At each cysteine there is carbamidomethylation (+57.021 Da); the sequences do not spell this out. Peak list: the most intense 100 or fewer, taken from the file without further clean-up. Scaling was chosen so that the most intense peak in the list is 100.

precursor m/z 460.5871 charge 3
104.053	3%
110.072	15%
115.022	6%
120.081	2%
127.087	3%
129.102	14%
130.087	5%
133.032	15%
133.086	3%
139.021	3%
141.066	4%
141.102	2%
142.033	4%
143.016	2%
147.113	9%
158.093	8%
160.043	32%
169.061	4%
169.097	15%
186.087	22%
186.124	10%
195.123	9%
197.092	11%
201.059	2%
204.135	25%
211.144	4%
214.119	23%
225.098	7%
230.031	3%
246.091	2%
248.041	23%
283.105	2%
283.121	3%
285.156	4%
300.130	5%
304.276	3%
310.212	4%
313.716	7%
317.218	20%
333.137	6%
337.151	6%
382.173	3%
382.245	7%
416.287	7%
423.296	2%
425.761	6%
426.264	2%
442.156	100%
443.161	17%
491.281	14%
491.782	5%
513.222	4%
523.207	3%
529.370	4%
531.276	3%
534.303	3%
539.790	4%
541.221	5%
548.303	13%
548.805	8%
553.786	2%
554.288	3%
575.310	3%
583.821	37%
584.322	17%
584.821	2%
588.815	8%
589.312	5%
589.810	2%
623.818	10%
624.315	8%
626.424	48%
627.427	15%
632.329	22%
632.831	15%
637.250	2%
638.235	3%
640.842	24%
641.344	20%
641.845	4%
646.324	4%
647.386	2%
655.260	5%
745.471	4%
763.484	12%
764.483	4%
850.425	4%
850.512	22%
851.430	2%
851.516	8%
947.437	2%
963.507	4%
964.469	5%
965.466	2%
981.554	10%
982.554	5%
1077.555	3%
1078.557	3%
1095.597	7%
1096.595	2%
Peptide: VNANMSHPLVLGK
Reliability: secure
PTMs: none
Molecular formula: C60H102N18O17S
Calculated mass: 1378.7391 Da
Mass error: +0.3 ppm
Matched intensity: 62%
Organism: Homo sapiens
Observed mass: 1378.739 Da
Stretches of unproven order: none
Marked peaks: imm. M 104.05; imm. H 110.07; y1-H2O 129.10; y1-NH3 130.09; y1 147.11; internal-NA-CO 158.09; internal-NA 186.09; a2 186.12; b2-NH3 197.09; y2 204.14; internal-PL 211.14; b2 214.12; internal-SH 225.10; internal-NM 246.09; b3 285.16; internal-NAN 300.13; internal-PLV 310.21; y6²⁺ 313.72; y3 317.22; b4-NH3 382.17; y7²⁺ 382.25; y4 416.29; internal-PLVL 423.30; y8²⁺ 425.76; y8²⁺ iso1 426.26; y9²⁺ 491.28; y9²⁺ iso1 491.78; y5 529.37; y10-NH3²⁺ 539.79; y10²⁺ 548.30; y10²⁺ iso1 548.81; y11-NH3²⁺ 575.31; y11²⁺ 583.82; y11²⁺ iso1 584.32; y11²⁺ iso2 584.82; b11²⁺ 588.82; b11²⁺ iso1 589.31; b11²⁺ iso2 589.81; y6 626.42; y6 iso1 627.43; y12-NH3²⁺ 632.33; y12-NH3²⁺ iso1 632.83; y12²⁺ 640.84; y12²⁺ iso1 641.34; y12²⁺ iso2 641.85; y7 763.48; y7 iso1 764.48; y8 850.51; y8 iso1 851.52; b9-NH3 947.44; b9 964.47; b9 iso1 965.47; y9 981.55; y9 iso1 982.55; y10 1095.60; y10 iso1 1096.60

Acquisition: Material from Homo sapiens was analysed. Sample conditions: strain: U2OS; material: cells; method: Q Exactive HF; fraction: F5. Digestion was done with trypsin. Fragmentation method: HCD.